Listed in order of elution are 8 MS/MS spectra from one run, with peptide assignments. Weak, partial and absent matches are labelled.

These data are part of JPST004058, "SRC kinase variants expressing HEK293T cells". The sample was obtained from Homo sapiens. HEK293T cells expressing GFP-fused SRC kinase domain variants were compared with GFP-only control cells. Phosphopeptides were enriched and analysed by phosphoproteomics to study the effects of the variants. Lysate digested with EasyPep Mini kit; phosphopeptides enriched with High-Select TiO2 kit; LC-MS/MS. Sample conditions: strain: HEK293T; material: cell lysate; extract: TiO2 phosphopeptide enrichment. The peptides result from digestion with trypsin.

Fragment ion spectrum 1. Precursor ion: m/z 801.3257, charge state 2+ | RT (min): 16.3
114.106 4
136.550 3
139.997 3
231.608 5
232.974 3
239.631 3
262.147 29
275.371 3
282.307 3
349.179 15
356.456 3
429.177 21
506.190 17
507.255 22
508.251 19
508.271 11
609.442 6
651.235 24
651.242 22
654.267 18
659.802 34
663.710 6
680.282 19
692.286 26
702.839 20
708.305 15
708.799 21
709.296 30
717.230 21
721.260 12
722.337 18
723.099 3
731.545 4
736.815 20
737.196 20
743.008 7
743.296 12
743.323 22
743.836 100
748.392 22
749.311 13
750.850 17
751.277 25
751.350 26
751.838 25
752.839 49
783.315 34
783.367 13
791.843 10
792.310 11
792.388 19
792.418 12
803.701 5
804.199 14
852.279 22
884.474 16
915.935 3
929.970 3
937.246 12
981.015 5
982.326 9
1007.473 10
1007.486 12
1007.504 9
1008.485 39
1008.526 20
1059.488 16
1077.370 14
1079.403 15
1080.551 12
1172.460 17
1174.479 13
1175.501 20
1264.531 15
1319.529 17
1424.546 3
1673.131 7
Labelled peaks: 262.15 is y2, 349.18 is y3, 507.26 is y5, 651.24 is y13-NH3++, 708.31 is y14++, 736.82 is y15++, 748.39 is y7, 792.31 is precursor-H2O++, 982.33 is b10, 1007.47 is y10, 1077.37 is b11-H2O, 1174.48 is y11
Candidate: EGPSGS(+79.97)GDSQLSASSR (prob. 90%) or EGPS(+79.97)GSGDSQLSASSR (prob. 10%)
The doubt is over which residue is modified.
Chemical formula: C58H97N20O31P
Intensity explained: 16%
Bonds covered: 9 of 15
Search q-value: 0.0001
Protein: General transcription factor 3C polypeptide 1 (GTF3C1, Q12789)
Location: 743-758
Stretches of unproven order: P3-G5, G7-S9, S12-A13, S15-R16

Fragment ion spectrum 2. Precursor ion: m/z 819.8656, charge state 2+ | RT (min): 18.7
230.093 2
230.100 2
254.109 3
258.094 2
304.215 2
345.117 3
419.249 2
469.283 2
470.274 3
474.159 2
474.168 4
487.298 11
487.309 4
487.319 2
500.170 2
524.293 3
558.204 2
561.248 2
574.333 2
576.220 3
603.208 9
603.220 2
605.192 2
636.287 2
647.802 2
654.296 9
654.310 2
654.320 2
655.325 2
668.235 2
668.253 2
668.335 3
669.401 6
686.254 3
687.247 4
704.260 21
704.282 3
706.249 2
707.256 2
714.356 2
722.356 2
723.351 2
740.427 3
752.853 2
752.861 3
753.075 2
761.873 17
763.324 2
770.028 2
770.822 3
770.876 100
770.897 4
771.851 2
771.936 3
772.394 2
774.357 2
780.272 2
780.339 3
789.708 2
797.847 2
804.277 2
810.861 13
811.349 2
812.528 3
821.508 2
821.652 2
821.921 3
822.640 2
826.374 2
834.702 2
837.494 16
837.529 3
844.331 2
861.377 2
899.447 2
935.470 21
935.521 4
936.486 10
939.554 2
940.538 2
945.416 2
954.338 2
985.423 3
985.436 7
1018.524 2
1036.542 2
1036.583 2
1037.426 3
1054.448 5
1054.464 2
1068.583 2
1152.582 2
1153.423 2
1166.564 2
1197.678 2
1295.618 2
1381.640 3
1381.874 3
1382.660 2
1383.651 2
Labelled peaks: 230.09 is a2, 258.09 is b2, 345.12 is b3, 419.25 is y8-H3PO4++, 469.28 is y4-H2O, 470.27 is y4-NH3, 474.17 is b4, 487.30 is y4, 603.21 is b5, 636.29 is y5-H2O, 647.80 is y11++, 654.30 is y5, 669.40 is y6-H3PO4, 686.25 is b6-H2O, 704.26 is b6, 722.36 is y13-H3PO4++, 740.43 is y7-H3PO4, 770.88 is precursor-H3PO4++, 810.86 is precursor-H2O++, 811.35 is precursor-NH3++, 837.49 is y8-H3PO4, 935.47 is y8, 985.42 is b9, 1018.52 is y9-H2O, 1054.45 is b10-H3PO4, 1381.64 is y12
Candidate: PC(+57.02)SEETPAIS(+79.97)PSKR (prob. 99%)
Chemical formula: C64H108N19O27PS
Intensity explained: 56%
Bonds covered: 7 of 13
Protein: Isoform 2 of Deoxyuridine 5'-triphosphate nucleotidohydrolase, mitochondrial (DUT, P33316-2)
Location: 2-15
Stretches of unproven order: P1-C2, P7-I9, P11-R14

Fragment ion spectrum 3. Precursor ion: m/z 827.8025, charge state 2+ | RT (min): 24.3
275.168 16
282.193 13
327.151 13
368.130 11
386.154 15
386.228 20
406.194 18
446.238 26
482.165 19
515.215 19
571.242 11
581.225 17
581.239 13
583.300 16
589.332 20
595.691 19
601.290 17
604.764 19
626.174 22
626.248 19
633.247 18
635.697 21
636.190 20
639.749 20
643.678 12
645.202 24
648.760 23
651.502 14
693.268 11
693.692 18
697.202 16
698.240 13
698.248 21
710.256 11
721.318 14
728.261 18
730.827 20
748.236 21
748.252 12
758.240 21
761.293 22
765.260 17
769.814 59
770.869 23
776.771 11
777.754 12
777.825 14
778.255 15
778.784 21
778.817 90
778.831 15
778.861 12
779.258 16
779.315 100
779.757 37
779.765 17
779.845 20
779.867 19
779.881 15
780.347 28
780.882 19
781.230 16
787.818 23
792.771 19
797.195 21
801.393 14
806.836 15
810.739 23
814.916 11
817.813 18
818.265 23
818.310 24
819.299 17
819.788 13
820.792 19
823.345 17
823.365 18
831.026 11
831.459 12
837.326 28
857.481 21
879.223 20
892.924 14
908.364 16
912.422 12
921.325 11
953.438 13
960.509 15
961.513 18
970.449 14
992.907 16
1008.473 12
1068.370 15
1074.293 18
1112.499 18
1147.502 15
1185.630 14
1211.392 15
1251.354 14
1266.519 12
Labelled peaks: 446.24 is y4, 583.30 is y5, 648.76 is y12-H3PO4++, 778.82 is precursor-H3PO4++, 819.30 is precursor-NH3++, 837.33 is y7, 908.36 is y8
Candidate: YPS(+79.97)FGDASS(+79.97)HPSSR (prob. 55%) or YPS(+79.97)FGDAS(+79.97)SHPSSR (prob. 25%) or Y(+79.97)PSFGDASS(+79.97)HPSSR (prob. 5%)
The doubt is over which residue is modified.
Protein: Fibroblast growth factor receptor substrate 2 (FRS2, Q8WU20)
Location: 153-166

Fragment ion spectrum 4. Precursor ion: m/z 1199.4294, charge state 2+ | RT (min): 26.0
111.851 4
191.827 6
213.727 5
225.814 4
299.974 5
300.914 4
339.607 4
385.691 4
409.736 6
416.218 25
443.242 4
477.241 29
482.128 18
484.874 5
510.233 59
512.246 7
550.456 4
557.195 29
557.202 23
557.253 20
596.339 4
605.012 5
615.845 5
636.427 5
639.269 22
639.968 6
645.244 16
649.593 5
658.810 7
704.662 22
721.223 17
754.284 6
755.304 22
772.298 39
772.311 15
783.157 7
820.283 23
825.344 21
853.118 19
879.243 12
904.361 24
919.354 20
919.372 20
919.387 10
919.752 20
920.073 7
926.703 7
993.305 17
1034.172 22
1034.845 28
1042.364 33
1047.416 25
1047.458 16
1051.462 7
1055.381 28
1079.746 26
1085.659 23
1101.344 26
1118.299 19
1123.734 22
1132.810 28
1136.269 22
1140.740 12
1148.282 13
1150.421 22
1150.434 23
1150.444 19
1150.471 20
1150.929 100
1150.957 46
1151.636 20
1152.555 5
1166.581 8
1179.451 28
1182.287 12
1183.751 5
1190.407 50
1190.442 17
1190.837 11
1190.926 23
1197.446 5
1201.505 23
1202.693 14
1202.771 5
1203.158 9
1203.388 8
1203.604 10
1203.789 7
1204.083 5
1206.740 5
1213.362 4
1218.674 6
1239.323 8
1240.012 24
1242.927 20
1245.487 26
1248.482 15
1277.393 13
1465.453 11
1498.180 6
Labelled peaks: 510.23 is y4, 557.20 is b4, 639.27 is y5, 754.28 is b6-H2O, 772.30 is b6, 825.34 is y7, 919.35 is b7, 1047.42 is b8, 1055.38 is y9, 1150.43 is precursor-H3PO4++, 1190.41 is precursor-H2O++, 1190.93 is precursor-NH3++, 1245.49 is b10-H3PO4
Candidate: VVDY(+79.97)SQFQES(+79.97)DDADEDYGR (prob. 90%)
Chemical formula: C94H134N24O46P2
Intensity explained: 22%
Bonds covered: 8 of 18
Protein: Nuclear ubiquitous casein and cyclin-dependent kinase substrate 1 (NUCKS1, Q9H1E3)
Location: 10-28
Stretches of unproven order: V1-Y4, S5-Q6, E9-S10, A13-D14, D16-R19

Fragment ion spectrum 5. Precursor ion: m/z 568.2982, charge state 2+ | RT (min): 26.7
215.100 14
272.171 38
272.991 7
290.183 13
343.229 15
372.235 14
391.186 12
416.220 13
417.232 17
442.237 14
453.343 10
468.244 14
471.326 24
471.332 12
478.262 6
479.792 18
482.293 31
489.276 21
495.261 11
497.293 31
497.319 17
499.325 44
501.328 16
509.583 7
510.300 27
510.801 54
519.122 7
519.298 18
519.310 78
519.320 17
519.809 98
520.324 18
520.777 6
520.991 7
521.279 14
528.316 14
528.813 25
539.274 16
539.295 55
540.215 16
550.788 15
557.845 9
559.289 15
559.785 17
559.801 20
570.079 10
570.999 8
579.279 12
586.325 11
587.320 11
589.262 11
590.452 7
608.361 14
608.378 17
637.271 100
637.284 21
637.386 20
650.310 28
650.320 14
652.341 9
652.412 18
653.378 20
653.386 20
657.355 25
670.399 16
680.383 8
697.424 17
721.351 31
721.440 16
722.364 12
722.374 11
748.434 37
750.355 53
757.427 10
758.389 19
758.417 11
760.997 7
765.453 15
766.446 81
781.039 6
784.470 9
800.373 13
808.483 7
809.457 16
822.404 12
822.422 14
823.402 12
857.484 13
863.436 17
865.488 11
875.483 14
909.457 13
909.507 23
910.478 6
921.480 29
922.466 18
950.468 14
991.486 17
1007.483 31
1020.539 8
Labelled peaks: 272.17 is y2, 290.18 is b6-NH3++, 442.24 is y4-H3PO4, 471.33 is a5, 482.29 is b5-NH3, 499.33 is b5, 519.31 is precursor-H3PO4++, 519.81 is precursor-H3PO4++ iso1, 539.30 is y5-H3PO4, 540.22 is y4, 559.29 is precursor-H2O++, 559.79 is precursor-NH3++, 637.27 is y5, 697.42 is b7, 750.36 is y6, 765.45 is y7-H3PO4, 766.45 is b8-H3PO4, 863.44 is y7, 909.51 is y9-H3PO4, 950.47 is y8, 1007.48 is y9
Candidate: KGSLLPTS(+79.97)PR (prob. 99%)
Chemical formula: C46H83N14O17P
Intensity explained: 40%
Bonds covered: 8 of 9
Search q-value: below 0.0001
Stretches of unproven order: P9-R10

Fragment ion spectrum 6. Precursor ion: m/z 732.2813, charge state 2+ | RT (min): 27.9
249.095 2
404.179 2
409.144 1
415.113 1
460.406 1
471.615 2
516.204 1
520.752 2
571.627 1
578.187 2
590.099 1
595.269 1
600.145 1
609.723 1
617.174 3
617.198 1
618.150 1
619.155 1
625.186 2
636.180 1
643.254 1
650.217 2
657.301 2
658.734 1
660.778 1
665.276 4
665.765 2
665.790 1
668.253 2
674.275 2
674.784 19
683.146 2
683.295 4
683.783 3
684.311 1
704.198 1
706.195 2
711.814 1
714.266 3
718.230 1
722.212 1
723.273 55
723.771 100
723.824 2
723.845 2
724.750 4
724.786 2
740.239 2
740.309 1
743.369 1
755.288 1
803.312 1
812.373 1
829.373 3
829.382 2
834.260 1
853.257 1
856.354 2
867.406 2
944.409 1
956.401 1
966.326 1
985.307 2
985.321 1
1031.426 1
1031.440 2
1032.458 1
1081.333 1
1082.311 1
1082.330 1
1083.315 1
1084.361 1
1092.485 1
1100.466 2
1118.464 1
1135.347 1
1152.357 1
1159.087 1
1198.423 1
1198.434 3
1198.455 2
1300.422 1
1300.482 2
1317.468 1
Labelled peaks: 249.10 is b2-NH3, 415.11 is b3-H2O, 595.27 is y5, 617.17 is b5-H2O, 618.15 is b5-NH3, 650.22 is b11-H2O++, 668.25 is y11++, 683.30 is precursor-H3PO4++, 704.20 is b6-H2O, 722.21 is b6, 723.27 is precursor-H2O++, 723.77 is precursor-NH3++, 829.37 is y7, 944.41 is y8, 1031.43 is y9, 1081.33 is b9-H2O, 1082.31 is b9-NH3, 1082.33 is b9-H2O iso1, 1083.32 is b9-NH3 iso1, 1100.47 is y10-H3PO4, 1152.36 is b10-H2O, 1198.43 is y10, 1300.42 is b11-NH3, 1317.47 is b11
Candidate: QHS(+79.97)SDSFDDAFK (prob. 95%)
Chemical formula: C59H83N16O26P
Intensity explained: 63%
Bonds covered: 8 of 11
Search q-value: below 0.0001
Protein: Cap-specific mRNA (nucleoside-2'-O-)-methyltransferase 1 (CMTR1, Q8N1G2)
Location: 61-72
Stretches of unproven order: D8-F11

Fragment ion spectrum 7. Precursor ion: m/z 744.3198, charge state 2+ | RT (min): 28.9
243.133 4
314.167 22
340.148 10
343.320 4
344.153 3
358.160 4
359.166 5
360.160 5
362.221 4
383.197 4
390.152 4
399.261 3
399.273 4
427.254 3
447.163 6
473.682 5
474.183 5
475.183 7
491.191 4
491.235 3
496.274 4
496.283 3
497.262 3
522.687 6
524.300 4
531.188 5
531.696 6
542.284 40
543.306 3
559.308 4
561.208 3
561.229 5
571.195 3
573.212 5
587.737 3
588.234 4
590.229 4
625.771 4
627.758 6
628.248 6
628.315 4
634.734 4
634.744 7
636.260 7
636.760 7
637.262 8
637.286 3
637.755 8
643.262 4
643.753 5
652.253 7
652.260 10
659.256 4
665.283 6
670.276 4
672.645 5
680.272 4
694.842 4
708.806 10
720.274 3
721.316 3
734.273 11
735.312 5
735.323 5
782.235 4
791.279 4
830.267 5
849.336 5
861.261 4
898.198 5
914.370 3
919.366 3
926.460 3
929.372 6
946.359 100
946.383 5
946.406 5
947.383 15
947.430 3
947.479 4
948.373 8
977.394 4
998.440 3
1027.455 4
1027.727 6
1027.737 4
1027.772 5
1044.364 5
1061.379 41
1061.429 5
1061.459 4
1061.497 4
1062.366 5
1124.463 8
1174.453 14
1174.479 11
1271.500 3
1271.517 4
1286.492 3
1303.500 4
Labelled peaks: 243.13 is internal LE, 314.17 is b3, 340.15 is internal ELD-H2O, 358.16 is internal ELD, 399.26 is a4, 427.25 is b4, 473.68 is y7++, 474.18 is y7++ iso1, 491.19 is y3, 522.69 is y8-NH3++, 531.19 is y8++, 542.28 is b5, 587.74 is y9++, 588.23 is y9++ iso1, 643.26 is y10-H2O++, 643.75 is y10-NH3++, 652.26 is y10++, 708.81 is y11++, 734.27 is y5, 735.31 is precursor-H2O++, 946.36 is y7, 1044.36 is y8-NH3, 1061.38 is y8, 1174.48 is y9, 1286.49 is y10-NH3, 1303.50 is y10
Candidate: ALELDPDNETY(+79.97)K (prob. 99%)
Chemical formula: C61H95N14O27P
Intensity explained: 48%
Bonds covered: 7 of 11
Protein: Small glutamine-rich tetratricopeptide repeat-containing protein alpha (SGTA, O43765)
Location: 185-196
Stretches of unproven order: P6-D7, N8-E9, T10-K12

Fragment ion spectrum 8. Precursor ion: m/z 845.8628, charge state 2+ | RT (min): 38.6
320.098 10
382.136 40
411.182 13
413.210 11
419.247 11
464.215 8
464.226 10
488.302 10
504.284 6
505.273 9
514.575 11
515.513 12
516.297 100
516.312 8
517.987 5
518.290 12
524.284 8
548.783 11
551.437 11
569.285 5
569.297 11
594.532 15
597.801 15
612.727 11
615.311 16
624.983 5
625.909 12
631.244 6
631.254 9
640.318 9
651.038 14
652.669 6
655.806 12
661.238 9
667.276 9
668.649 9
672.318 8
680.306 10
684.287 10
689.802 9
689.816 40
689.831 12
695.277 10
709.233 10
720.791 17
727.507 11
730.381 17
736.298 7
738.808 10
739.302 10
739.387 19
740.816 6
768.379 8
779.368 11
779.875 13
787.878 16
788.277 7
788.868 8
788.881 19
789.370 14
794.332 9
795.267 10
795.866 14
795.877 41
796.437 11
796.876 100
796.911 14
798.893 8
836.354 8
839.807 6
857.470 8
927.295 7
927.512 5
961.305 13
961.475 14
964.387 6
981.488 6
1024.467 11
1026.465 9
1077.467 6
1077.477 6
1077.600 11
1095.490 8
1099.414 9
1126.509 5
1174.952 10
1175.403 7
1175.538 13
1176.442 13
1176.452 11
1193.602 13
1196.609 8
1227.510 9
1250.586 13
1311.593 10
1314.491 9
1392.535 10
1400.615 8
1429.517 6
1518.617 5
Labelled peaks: 382.14 is b3, 419.25 is y3, 516.30 is y4, 569.30 is b6-H3PO4, 667.28 is b6, 689.82 is y12-H3PO4++, 736.30 is b7-H3PO4, 738.81 is y12++, 796.88 is precursor-H3PO4++, 857.47 is y7, 964.39 is b9-H3PO4, 1024.47 is y8, 1077.47 is b10-H3PO4
Candidate: TIS(+79.97)PSTS(+79.97)NNIPLMR (prob. 60%) or TISPS(+79.97)TS(+79.97)NNIPLMR (prob. 20%)
The doubt is over which residue is modified.